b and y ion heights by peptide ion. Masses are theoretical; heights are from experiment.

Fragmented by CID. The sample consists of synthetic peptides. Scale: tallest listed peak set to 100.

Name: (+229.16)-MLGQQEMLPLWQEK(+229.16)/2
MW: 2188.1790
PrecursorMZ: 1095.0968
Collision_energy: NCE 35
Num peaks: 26
361.211 6 b1
376.276 7 y1
474.295 7 b2
505.318 7 y2
531.316 5 b3
633.377 11 y3
659.375 10 b4
787.433 11 b5
819.456 19 y4
916.476 29 b6
932.540 4 y5
1029.593 100 y6
1047.516 48 b7
1142.677 19 y7
1160.600 62 b8
1257.653 2 b9
1273.718 14 y8
1370.737 10 b10
1402.760 10 y9
1530.819 7 y10
1556.817 5 b11
1658.877 2 y11
1684.875 3 b12
1715.899 8 y12
1813.918 4 b13
1828.983 5 y13

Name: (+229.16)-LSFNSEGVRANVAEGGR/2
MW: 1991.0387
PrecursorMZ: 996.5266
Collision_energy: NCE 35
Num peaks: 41
289.162 11 y3
343.254 12 b1
418.204 4 y4
430.286 11 b2
489.242 7 y5
543.294 5 y11^2
577.355 8 b3
588.310 7 y6
610.335 2 b9^2
645.854 1 b10^2
651.331 4 y13^2
691.398 15 b4
702.353 13 y7
708.353 6 y14^2
752.409 6 b12^2
773.390 31 y8
778.430 11 b5
781.887 6 y15^2
787.928 11 b13^2
825.403 12 y16^2
852.449 33 b14^2
880.960 12 b15^2
907.472 64 b6
909.471 56 b16^2
929.491 21 y9
964.494 100 b7
1028.560 2 y10
1063.562 11 b8
1085.581 51 y11
1214.624 4 y12
1219.663 14 b9
1290.700 4 b10
1301.656 6 y13
1404.743 6 b11
1415.699 2 y14
1503.812 5 b12
1574.849 5 b13
1649.799 4 y16
1703.891 48 b14
1760.913 2 b15
1817.934 15 b16

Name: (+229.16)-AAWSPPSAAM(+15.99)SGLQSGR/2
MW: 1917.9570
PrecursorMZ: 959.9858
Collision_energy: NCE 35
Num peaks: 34
301.207 15 b1
319.172 2 y3
372.244 32 b2
447.231 2 y4
540.759 2 y11^2
558.324 48 b3
560.315 2 y5
617.337 24 y6
637.812 8 y13^2
645.356 100 b4
681.328 1 y14^2
704.369 5 y7
742.409 3 b5
809.886 3 y16^2
839.461 1 b6
851.404 3 y8
922.441 6 y9
926.493 4 b7
993.478 3 y10
997.530 6 b8
1068.568 7 b9
1080.510 2 y11
1177.563 9 y12
1215.603 2 b10
1274.616 73 y13
1302.635 2 b11
1359.656 1 b12
1361.648 27 y14
1472.740 3 b13
1547.727 11 y15
1600.799 2 b14
1618.764 9 y16
1687.831 1 b15
1744.853 2 b16

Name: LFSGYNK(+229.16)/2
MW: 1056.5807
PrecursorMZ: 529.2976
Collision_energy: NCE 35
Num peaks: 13
261.160 30 b2
348.192 16 b3
355.705 4 y4^2
376.276 50 y1
399.221 67 y5^2
405.213 8 b4
472.756 18 y6^2
490.319 100 y2
568.277 29 b5
653.382 27 y3
682.320 10 b6
710.403 37 y4
797.435 100 y5

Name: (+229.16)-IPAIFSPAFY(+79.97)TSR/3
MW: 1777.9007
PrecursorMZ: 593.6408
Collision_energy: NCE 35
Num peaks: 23
175.119 2 y1
262.151 3 y2
303.618 1 y4^2
343.254 5 b1
363.199 5 y3
377.152 14 y5^2
412.671 2 y6^2
440.307 5 b2
461.197 67 y7^2
504.713 39 y8^2
511.344 17 b3
578.247 100 y9^2
606.228 9 y4
624.428 33 b4
634.789 2 y10^2
670.308 3 y11^2
753.297 17 y5
771.497 27 b5
824.334 15 y6
858.529 36 b6
921.387 23 y7
1008.419 4 y8
1026.619 2 b8

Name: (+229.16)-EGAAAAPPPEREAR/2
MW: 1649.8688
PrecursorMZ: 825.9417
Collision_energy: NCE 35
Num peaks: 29
246.156 9 y2
359.213 9 b1
375.199 7 y3
416.234 6 b2
476.254 4 y8^2
487.271 19 b3
511.773 2 y9^2
531.300 13 y4
558.308 29 b4
618.328 2 y12^2
629.346 65 b5
638.846 5 b11^2
646.839 69 y13^2
700.383 100 b6
703.367 10 b12^2
738.886 16 b13^2
757.395 4 y6
797.435 8 b7
854.448 5 y7
951.501 49 y8
1022.538 10 y9
1093.575 6 y10
1120.584 10 b10
1164.612 3 y11
1235.649 2 y12
1276.685 5 b11
1292.671 5 y13
1405.727 29 b12
1476.764 11 b13

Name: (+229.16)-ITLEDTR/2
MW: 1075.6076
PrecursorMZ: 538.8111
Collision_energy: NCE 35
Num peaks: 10
175.119 2 y1
276.167 58 y2
343.254 2 b1
391.194 1 y3
444.302 1 b2
557.386 1 b3
686.429 4 b4
734.368 3 y6
801.456 100 b5
902.503 1 b6

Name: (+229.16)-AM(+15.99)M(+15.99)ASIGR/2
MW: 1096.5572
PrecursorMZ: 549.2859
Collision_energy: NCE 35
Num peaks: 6
175.119 50 y1
301.207 50 b1
503.294 50 y5
753.347 50 b5
866.431 100 b6
923.453 50 b7